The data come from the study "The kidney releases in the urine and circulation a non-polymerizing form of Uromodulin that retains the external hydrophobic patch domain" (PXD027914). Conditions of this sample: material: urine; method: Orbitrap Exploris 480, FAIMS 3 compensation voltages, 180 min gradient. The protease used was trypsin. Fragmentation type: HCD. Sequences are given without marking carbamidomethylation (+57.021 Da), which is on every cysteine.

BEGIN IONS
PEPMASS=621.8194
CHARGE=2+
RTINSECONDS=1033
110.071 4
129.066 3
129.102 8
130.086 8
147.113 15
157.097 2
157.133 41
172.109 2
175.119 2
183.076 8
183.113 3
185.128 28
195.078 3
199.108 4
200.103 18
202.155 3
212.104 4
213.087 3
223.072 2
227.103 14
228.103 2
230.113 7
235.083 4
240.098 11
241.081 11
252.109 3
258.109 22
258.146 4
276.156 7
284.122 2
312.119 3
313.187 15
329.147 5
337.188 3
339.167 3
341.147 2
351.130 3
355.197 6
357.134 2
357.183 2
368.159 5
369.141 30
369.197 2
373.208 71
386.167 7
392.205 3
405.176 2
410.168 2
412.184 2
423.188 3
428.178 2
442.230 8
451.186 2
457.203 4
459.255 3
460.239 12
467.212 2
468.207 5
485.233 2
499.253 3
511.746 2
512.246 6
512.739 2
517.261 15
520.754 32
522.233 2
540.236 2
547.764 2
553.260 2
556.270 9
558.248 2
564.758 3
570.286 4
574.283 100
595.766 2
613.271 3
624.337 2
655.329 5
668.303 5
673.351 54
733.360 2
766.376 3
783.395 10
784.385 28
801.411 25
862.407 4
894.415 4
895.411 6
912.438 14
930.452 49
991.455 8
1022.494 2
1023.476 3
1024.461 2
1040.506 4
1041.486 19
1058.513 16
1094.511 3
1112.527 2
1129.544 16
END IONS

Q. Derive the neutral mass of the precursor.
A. It is 1241.624 Da, since (m/z − 1.00728) × 2 gives that value.

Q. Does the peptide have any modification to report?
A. None to report.

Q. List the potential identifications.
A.
  LAQEQVGGSPEK	99%

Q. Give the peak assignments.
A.
129.102  y1-H2O
130.086  y1-NH3
147.113  y1
157.097  internal-VG
157.133  a2
172.109  internal-AQ-CO
185.128  b2
199.108  internal-PE-CO
200.103  internal-AQ
227.103  internal-PE
230.113  internal-QE-CO
240.098  internal-QE-H2O
258.109  internal-QE
258.146  y2-H2O
276.156  y2
313.187  b3
329.147  internal-AQE
355.197  y3-H2O
368.159  internal-QEQ-H2O
373.208  y3
386.167  internal-QEQ
392.205  y8-H2O++
442.230  b4
457.203  internal-AQEQ
460.239  y4
485.233  internal-QEQV
499.253  y5-H2O
517.261  y5
520.754  y10-H2O++
553.260  b5-NH3
556.270  y6-H2O
570.286  b5
574.283  y6
673.351  y7
766.376  b8-NH3
783.395  b8
784.385  y8-NH3
801.411  y8
912.438  y9-H2O
930.452  y9
1040.506  y10-H2O
1041.486  y10-NH3
1058.513  y10
1112.527  y11-NH3
1129.544  y11

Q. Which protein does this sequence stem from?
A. Complement C4-A (C4A, P0C0L4), residues 1088 to 1099; the same sequence is also encoded elsewhere (other genes: 1).

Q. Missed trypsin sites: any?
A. Missed sites: 0.